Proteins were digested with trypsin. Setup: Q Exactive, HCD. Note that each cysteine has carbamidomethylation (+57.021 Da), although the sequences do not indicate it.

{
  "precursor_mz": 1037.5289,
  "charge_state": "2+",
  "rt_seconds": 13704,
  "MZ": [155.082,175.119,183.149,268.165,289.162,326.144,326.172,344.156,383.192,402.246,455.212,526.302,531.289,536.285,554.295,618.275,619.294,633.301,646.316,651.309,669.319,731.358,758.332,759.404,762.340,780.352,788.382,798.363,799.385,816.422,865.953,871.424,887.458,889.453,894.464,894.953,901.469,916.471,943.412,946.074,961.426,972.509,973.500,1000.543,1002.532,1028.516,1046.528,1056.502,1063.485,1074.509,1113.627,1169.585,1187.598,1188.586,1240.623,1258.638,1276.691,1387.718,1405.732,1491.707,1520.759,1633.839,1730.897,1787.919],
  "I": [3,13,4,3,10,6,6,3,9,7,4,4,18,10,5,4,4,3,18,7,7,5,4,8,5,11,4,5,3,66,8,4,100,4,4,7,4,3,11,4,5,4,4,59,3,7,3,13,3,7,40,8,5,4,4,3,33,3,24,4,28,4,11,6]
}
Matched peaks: 887.46 y8 | 816.42 y7 | 1000.54 y9 | 1113.63 y10 | 1276.69 y11 | 1520.76 y13 | 1405.73 y12 | 646.32 y5 | 531.29 y4 | 1056.50 b11-H2O | 175.12 y1 | 780.35 b9-H2O | 1730.90 y15 | 943.41 b10-H2O | 289.16 y2 | 536.29 b7-H2O | 383.19 GPLD internal | 759.40 y6 | 865.95 y15^2+ | 1169.59 b12-H2O | 651.31 b8-H2O | 1028.52 precursor-H2O^2+ | 1074.51 b11 | 402.25 y3 | 669.32 b8 | 326.17 PLD internal | 326.14 b5-H2O | 1787.92 y16 | 1187.60 b12 | 731.36 PLDEYL internal | 961.43 b10 | 798.36 b9 | 554.30 b7 | 1633.84 y14 | 894.46 y16^2+ | 526.30 a7 | 973.50 y18^2+ | 455.21 PLDE internal | 618.28 PLDEY internal | 1240.62 b13-H2O | 1387.72 y12-H2O | 1258.64 b13 | 344.16 b5 | 155.08 GP internal | 268.17 GPL internal
Leading candidate: AGGTGPLDEYLIAGLDEINR (high, 99%)
Formula: C90H144N24O32; Monoisotopic mass: 2073.0378 Da; Precursor mass error: +2.6 ppm; Backbone bonds with an ion: 17 of 19; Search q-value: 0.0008; Observed mass: 2073.043 Da; Stretches of unproven order: A1-G2, G3-T4